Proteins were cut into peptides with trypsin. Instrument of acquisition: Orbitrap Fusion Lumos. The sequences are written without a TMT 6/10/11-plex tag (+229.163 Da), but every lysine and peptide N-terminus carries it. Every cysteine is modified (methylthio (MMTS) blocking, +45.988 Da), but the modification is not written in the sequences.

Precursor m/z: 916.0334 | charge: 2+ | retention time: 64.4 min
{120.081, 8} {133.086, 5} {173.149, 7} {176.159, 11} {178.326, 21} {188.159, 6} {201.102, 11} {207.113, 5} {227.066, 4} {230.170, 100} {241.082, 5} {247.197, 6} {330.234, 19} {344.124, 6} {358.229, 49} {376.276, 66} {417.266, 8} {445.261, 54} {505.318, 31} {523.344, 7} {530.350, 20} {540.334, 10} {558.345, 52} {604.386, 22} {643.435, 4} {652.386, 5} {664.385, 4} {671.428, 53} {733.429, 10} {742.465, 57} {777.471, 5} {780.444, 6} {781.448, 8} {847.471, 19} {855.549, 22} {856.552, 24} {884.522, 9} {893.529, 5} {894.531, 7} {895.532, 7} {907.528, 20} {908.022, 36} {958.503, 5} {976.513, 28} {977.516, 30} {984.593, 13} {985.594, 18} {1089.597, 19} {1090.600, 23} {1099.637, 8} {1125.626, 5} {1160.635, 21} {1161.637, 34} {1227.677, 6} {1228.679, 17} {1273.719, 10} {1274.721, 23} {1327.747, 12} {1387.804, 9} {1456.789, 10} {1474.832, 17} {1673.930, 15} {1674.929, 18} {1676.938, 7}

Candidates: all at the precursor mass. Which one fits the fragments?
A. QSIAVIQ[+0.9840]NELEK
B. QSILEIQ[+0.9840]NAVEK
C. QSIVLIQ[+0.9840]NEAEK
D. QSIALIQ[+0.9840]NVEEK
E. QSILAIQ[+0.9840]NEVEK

Candidate E.

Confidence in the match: 0.99
What each peak is:
376.28: y1
505.32: y2
604.39: y3
733.43: y4
847.47: y5
976.51: y6
1089.60: y7
1160.64: y8
1273.72: y9
358.23: b1
445.26: b2
558.35: b3
671.43: b4
742.47: b5
855.55: b6
984.59: b7
1227.68: b9
958.50: y6-H2O
540.33: b3-H2O
330.23: a1
417.27: a2
530.35: a3
643.44: a4
230.17: tag ion
856.55: b6 M+1
977.52: y6 M+1
1090.60: y7 M+1